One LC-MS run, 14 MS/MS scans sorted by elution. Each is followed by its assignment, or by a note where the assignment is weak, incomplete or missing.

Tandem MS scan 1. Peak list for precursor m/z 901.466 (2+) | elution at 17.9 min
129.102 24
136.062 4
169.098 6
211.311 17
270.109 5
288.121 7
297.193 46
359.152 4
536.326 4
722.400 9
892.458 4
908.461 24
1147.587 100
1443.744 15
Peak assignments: internal AP at 169.098 | b3-H2O at 270.109 | b3 at 288.121 | internal PAK at 297.193 | b4 at 359.152 | y14 2+ at 722.400 | p-H2O 2+ at 892.458 | y8 at 908.461 | y11 at 1147.587 | y14 at 1443.744
Assignment: ESAAPAKPAAPAPNQPER
Match probability: 60%

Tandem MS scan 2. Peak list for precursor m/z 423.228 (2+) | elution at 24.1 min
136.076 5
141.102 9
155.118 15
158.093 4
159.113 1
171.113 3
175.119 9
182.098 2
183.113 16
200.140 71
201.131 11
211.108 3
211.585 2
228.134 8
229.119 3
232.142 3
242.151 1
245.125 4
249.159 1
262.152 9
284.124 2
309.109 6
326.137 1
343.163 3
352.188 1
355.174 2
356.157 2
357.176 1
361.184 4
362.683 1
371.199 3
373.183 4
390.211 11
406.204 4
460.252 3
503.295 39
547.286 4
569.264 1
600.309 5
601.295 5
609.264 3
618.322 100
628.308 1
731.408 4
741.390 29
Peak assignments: y1-NH3 at 158.093 | y1 at 175.119 | a2 at 200.140 | b2-NH3 at 211.108 | b2 at 228.134 | internal ID at 229.119 | internal LQ at 242.151 | y2-NH3 at 245.125 | y2 at 262.152 | b3-NH3 at 326.137 | b3 at 343.163 | internal DLQ at 357.176 | y3-NH3 at 373.183 | y3 at 390.211 | y4 at 503.295 | y5-H2O at 600.309 | y5-NH3 at 601.295 | y5 at 618.322 | y6 at 731.408
Assignment: NIDLQSR
Match probability: 99%
Calculated mass: 844.4403 Da; Intensity explained: 68%; Bonds covered: 6 of 6; Protein match: Glycosyl transferase WboA (wboA, Q57DE6); Taxon: Brucella abortus; Order not fixed by the main ion series: none

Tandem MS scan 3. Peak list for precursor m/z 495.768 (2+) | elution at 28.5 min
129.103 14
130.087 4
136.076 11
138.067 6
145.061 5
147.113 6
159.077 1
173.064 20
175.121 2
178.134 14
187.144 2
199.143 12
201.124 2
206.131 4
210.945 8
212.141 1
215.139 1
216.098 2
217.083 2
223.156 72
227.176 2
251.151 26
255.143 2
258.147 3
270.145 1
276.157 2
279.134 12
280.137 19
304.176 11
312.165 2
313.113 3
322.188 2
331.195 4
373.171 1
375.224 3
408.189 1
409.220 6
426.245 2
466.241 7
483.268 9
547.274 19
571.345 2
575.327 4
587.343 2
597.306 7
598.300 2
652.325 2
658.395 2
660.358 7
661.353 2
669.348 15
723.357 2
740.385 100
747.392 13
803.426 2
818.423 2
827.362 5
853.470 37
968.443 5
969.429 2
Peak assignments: y1 at 175.121 | a2 at 223.156 | b2 at 251.151 | y2-NH3 at 255.143 | b3-H2O at 304.176 | y3-NH3 at 312.165 | b3 at 322.188 | y4-NH3 at 409.220 | y4 at 426.245 | y5-NH3 at 466.241 | y5 at 483.268 | b5-H2O at 547.274 | y6-NH3 at 652.325 | y6 at 669.348 | y7-NH3 at 723.357 | y7 at 740.385 | y8 at 853.470
Assignment: HIAWGPGPR
Match probability: 99%
Calculated mass: 989.5195 Da; Intensity explained: 58%; Bonds covered: 6 of 8; Protein match: MoxR, moxR protein (moxR, Q57BW2); Taxon: Brucella abortus; Order not fixed by the main ion series: P6-P8

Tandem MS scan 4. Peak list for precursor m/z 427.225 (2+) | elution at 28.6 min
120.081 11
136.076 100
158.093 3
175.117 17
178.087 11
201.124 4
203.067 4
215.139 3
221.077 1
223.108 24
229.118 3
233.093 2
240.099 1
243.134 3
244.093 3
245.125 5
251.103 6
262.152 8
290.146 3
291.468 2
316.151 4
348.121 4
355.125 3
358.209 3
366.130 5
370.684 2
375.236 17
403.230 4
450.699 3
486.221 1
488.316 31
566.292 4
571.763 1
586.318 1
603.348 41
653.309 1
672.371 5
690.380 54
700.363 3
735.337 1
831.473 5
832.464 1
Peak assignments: immonium Y at 136.076 | y1-NH3 at 158.093 | y1 at 175.117 | internal IS at 201.124 | internal SD at 203.067 | a2 at 223.108 | internal DI at 229.118 | b2-H2O at 233.093 | y2-NH3 at 245.125 | b2 at 251.103 | y2 at 262.152 | internal SDI at 316.151 | b3-H2O at 348.121 | y3-NH3 at 358.209 | b3 at 366.130 | y3 at 375.236 | y4 at 488.316 | y5-NH3 at 586.318 | y5 at 603.348 | y6-H2O at 672.371 | y6 at 690.380
Assignment: YSDIISR
Match probability: 99%
Calculated mass: 852.4341 Da; Intensity explained: 84%; Bonds covered: 6 of 6; Protein match: tRNA-specific 2-thiouridylase MnmA (mnmA, Q57BT1); Taxon: Brucella abortus; Order not fixed by the main ion series: none

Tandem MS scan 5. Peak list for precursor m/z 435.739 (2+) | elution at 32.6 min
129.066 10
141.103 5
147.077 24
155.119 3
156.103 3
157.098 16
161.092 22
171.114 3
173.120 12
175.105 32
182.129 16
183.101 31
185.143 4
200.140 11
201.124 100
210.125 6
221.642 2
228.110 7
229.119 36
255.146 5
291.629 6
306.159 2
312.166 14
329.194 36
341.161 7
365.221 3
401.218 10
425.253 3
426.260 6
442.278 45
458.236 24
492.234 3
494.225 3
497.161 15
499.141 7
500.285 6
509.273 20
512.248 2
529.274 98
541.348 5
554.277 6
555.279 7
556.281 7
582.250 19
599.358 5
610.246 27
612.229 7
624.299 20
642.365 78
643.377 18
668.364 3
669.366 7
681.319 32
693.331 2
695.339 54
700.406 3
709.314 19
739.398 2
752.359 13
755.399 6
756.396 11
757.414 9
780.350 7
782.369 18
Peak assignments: a2 at 201.124 | b2 at 229.119 | y2-NH3 at 255.146 | y3-NH3 at 312.166 | y3 at 329.194 | y4 at 458.236 | y5-NH3 at 512.248 | y5 at 529.274 | y6 at 642.365
Assignment: DLIAEGPR
Match probability: 99%
Calculated mass: 869.4607 Da; Intensity explained: 38%; Bonds covered: 4 of 7; Protein match: Hydrolase, haloacid dehalogenase-like family (BruAb2_0194, Q579P6); Taxon: Brucella abortus; Order not fixed by the main ion series: D1-L2, G6-R8

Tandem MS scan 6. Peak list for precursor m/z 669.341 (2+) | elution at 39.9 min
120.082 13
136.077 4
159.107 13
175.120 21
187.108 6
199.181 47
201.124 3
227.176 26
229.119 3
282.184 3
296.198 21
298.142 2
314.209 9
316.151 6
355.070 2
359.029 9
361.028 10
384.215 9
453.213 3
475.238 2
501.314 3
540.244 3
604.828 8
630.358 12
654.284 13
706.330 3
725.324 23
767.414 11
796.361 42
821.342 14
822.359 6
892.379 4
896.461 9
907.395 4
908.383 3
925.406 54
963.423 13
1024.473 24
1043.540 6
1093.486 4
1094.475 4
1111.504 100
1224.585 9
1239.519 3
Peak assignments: immonium Y at 136.077 | y1 at 175.120 | internal SV at 187.108 | a2 at 199.181 | internal LS at 201.124 | b2 at 227.176 | internal VE at 229.119 | b3-H2O at 296.198 | internal SVE-H2O at 298.142 | b3 at 314.209 | internal SVE at 316.151 | y3 at 453.213 | y4 at 540.244 | y5 at 654.284 | y6 at 725.324 | y7 at 796.361 | y8-H2O at 907.395 | y8-NH3 at 908.383 | y8 at 925.406 | y9 at 1024.473 | y10-H2O at 1093.486 | y10-NH3 at 1094.475 | y10 at 1111.504 | y11 at 1224.585
Assignment: ILSVEAANSYDR
Match probability: 99%
Calculated mass: 1336.6623 Da; Intensity explained: 74%; Bonds covered: 10 of 11; Protein match: L,D-TPase catalytic domain-containing protein (BruAb1_1841, Q57B29); Taxon: Brucella abortus; Order not fixed by the main ion series: Y10-D11

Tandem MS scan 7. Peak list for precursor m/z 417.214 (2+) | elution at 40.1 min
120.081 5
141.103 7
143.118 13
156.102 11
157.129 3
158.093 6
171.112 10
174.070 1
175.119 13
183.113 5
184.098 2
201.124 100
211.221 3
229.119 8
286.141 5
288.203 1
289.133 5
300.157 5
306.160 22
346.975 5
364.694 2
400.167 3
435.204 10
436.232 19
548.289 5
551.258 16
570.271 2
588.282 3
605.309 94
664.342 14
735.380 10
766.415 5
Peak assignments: internal IG-CO at 143.118 | y1-NH3 at 158.093 | internal IG at 171.112 | y1 at 175.119 | a2 at 201.124 | b2 at 229.119 | b3 at 286.141 | y2-NH3 at 289.133 | internal GIE at 300.157 | y2 at 306.160 | y3 at 435.204 | y4 at 548.289 | y5-NH3 at 588.282 | y5 at 605.309
Assignment: DIGIEMR
Match probability: 99%
Calculated mass: 832.4113 Da; Intensity explained: 73%; Bonds covered: 5 of 6; Protein match: GDP-mannose 4,6-dehydratase (gmd, Q57EK3); Taxon: Brucella abortus; Order not fixed by the main ion series: D1-I2

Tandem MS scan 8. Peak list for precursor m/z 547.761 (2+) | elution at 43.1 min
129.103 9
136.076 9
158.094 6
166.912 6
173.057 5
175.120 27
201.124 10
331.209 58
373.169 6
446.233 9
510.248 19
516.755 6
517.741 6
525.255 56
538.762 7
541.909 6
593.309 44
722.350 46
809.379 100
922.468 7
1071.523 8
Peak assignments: y1-NH3 at 158.094 | b2 at 173.057 | y1 at 175.120 | internal LS at 201.124 | y3 at 331.209 | b4 at 373.169 | y4 at 446.233 | y9-H2O 2+ at 510.248 | p-H2O 2+ at 538.762 | y5 at 593.309 | y6 at 722.350 | y7 at 809.379 | y8 at 922.468
Assignment: GDLSEFDGVR
Match probability: 99%
Calculated mass: 1093.5040 Da; Intensity explained: 77%; Bonds covered: 7 of 9; Protein match: 2-oxoglutarate dehydrogenase E1 component (BruAb2_0032, Q57A50); Taxon: Brucella abortus; Order not fixed by the main ion series: G1-D2, G8-V9

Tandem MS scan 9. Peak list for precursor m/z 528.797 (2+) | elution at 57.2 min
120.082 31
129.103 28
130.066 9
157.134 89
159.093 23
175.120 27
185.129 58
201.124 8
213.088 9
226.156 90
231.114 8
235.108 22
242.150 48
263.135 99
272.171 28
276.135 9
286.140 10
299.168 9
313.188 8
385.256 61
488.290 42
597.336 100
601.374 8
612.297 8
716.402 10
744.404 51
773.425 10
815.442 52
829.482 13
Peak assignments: immonium F at 120.082 | internal AL-CO at 157.134 | y1 at 175.120 | internal AL at 185.129 | internal PD at 213.088 | b3 at 242.150 | y2 at 272.171 | y5 2+ at 299.168 | b4 at 313.188 | y3 at 385.256 | y5 at 597.336 | y6 at 744.404 | y7 at 815.442
Assignment: GALAFPDLPR
Match probability: 99%
Calculated mass: 1055.5764 Da; Intensity explained: 59%; Bonds covered: 6 of 9; Protein match: GlcD, glycolate oxidase, subunit GlcD (glcD, Q579R5); Taxon: Brucella abortus; Order not fixed by the main ion series: G1-L3, P6-D7

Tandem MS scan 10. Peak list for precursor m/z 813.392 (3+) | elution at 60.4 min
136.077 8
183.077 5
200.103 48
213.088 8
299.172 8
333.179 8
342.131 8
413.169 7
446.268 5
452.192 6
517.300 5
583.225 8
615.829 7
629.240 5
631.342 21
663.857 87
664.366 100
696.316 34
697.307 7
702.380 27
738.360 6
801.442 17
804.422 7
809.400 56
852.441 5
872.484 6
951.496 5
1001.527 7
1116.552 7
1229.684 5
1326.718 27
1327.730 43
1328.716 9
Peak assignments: internal NAI at 299.172 | y3 at 333.179 | internal PDE at 342.131 | internal PDEA at 413.169 | y4 at 446.268 | b4 at 452.192 | y5 at 517.300 | b5 at 583.225 | internal PDEATD at 629.240 | y6 at 631.342 | b6 at 696.316 | y7 at 702.380 | y8 at 801.442 | b7 at 809.400 | y9 at 872.484 | y10 at 1001.527 | y11 at 1116.552
Assignment: AHNEMLLPDEATDEAVANAIDAK
Match probability: 99%
Calculated mass: 2437.1431 Da; Intensity explained: 39%; Bonds covered: 13 of 22; Protein match: Acetolactate synthase (ilvB, Q57CB8); Taxon: Brucella abortus; Order not fixed by the main ion series: A1-E4, P8-T12, D21-K23

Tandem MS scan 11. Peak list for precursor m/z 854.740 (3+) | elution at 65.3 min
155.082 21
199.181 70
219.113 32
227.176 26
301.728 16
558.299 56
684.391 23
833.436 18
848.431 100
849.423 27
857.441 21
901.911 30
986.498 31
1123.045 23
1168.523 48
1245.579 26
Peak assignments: a2 at 199.181 | internal FA at 219.113 | b2 at 227.176 | y5 at 558.299 | y8 at 857.441 | y16 2+ at 901.911 | y9 at 986.498 | y21 2+ at 1168.523 | y11 at 1245.579
Assignment: LLSDTMVSFADHC(cam)VEGIEPNTAR
Match probability: 90%
Calculated mass: 2561.1890 Da; Intensity explained: 60%; Bonds covered: 6 of 22; Protein match: Fumarate hydratase class II (fumC, Q579Q3); Taxon: Brucella abortus; Order not fixed by the main ion series: S3-V7, S8-H12, C13-V14, G16-E18, P19-R23

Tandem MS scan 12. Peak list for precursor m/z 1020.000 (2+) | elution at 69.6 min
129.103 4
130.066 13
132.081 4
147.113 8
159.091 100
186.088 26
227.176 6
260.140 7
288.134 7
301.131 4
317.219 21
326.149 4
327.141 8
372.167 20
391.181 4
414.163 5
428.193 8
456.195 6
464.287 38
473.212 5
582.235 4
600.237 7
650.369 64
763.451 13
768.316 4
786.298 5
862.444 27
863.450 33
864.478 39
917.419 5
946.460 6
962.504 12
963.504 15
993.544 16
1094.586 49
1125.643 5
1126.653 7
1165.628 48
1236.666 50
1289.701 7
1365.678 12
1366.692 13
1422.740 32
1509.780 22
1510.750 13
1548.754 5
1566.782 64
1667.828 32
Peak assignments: y1-H2O at 129.103 | y1 at 147.113 | immonium W at 159.091 | b2 at 186.088 | internal WT-CO at 260.140 | internal WT at 288.134 | internal NW at 301.131 | y3 at 317.219 | b3 at 372.167 | y4 at 464.287 | b4 at 473.212 | b6-NH3 at 600.237 | y5 at 650.369 | y6 at 763.451 | b8-NH3 at 786.298 | y8 at 993.544 | y9 at 1094.586 | y10 at 1165.628 | y11 at 1236.666 | y13 at 1422.740 | y15 at 1566.782 | y16 at 1667.828
Assignment: ANWTGSGEAATETIWFGIK
Match probability: 99%
Calculated mass: 2037.9796 Da; Intensity explained: 68%; Bonds covered: 13 of 18; Protein match: Alanine--tRNA ligase (alaS, Q57CU0); Taxon: Brucella abortus; Order not fixed by the main ion series: A1-N2, G5-S6, G7-E8, E12-T13, G17-I18

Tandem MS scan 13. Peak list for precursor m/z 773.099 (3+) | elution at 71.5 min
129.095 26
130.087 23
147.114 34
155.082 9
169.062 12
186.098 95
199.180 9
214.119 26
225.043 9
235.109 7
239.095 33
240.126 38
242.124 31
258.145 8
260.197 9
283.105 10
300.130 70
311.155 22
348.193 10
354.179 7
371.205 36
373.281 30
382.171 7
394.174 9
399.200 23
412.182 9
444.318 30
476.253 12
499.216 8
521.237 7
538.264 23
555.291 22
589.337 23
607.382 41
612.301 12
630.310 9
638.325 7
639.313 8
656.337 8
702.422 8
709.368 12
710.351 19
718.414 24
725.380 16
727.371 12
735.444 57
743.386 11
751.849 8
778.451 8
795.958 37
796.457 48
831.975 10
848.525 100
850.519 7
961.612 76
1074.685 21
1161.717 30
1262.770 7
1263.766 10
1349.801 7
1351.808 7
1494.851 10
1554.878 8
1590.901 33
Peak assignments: y1-NH3 at 130.087 | y1 at 147.114 | internal PG at 155.082 | b2-NH3 at 169.062 | internal NV at 214.119 | internal YA at 235.109 | internal GVT at 258.145 | y2 at 260.197 | b3-NH3 at 283.105 | b3 at 300.130 | internal YAL at 348.193 | a4 at 371.205 | y3 at 373.281 | b4-NH3 at 382.171 | b4 at 399.200 | y4 at 444.318 | internal LQYA at 476.253 | b6-NH3 at 538.264 | b6 at 555.291 | y5 at 607.382 | b7-H2O at 638.325 | b7-NH3 at 639.313 | b7 at 656.337 | b8-H2O at 709.368 | b8-NH3 at 710.351 | y6-NH3 at 718.414 | b8 at 727.371 | y6 at 735.444 | y15 2+ at 795.958 | y15 2+ isotope at 796.457 | y7 at 848.525 | y8 at 961.612 | y9 at 1074.685 | y10 at 1161.717 | y11 at 1262.770 | y11 isotope at 1263.766 | y12 at 1349.801 | y15 at 1590.901
Assignment: GQNVGVTAPGSSTSLLLQYALIK
Match probability: 99%
Calculated mass: 2316.2689 Da; Intensity explained: 69%; Bonds covered: 17 of 22; Protein match: Hypothetical ABC transporter, periplasmic binding protein (BruAb2_0896, Q577A1); Taxon: Brucella abortus; Order not fixed by the main ion series: G1-N3, G5-V6, P9-S11

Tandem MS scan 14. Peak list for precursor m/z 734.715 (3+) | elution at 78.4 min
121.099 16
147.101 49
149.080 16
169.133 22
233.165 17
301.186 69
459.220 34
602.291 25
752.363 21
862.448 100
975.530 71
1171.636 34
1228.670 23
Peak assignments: y3 at 301.186 | b5 at 459.220 | y5 at 602.291 | y7 at 862.448 | y8 at 975.530 | y10 at 1171.636 | y11 at 1228.670
Assignment: ATNATPSLSMGPVLFLWDGPK
Match probability: 90%
Calculated mass: 2201.1191 Da; Intensity explained: 72%; Bonds covered: 7 of 20; Protein match: Ubiquinone biosynthesis protein UbiV (ubiV, Q577A5); Taxon: Brucella abortus; Order not fixed by the main ion series: A1-T5, P6-M10, P12-V13, F15-L16, W17-D18, G19-K21

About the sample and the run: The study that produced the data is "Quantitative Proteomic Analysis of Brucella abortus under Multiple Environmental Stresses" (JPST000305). The biological source of the sample is Brucella abortus. The sample: strain: 104-M; material: cells. Protein cleavage by trypsin. Source instrument: Q Exactive.